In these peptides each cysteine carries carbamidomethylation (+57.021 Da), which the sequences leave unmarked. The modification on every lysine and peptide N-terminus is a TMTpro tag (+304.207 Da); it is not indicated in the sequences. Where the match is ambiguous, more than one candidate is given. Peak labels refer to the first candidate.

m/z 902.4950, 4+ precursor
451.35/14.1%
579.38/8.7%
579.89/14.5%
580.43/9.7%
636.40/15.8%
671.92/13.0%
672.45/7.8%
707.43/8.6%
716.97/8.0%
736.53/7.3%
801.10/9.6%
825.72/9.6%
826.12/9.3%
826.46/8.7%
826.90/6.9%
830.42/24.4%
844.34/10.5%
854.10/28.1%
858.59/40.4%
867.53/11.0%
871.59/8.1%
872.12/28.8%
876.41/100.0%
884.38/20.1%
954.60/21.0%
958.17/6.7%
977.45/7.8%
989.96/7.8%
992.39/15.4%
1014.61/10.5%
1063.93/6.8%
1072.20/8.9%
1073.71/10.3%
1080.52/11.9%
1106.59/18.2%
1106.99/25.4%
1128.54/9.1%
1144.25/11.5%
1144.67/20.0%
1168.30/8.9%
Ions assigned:
736.53	b11^2
Sequence: QILVSELALAENTNEDKAEALLDEVLAS
Confidence in the match: tentative, 60%

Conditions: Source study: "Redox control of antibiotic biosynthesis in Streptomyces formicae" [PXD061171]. Sampled organism(s): Streptomyces formicae. Conditions of this sample: material: whole-cell biomass; medium: SFM agar; time: 5 days growth. Digestion enzyme: trypsin. Recorded with CID fragmentation (instrument: Orbitrap Eclipse). Fragments were measured at unit resolution, so match them within 0.5 m/z.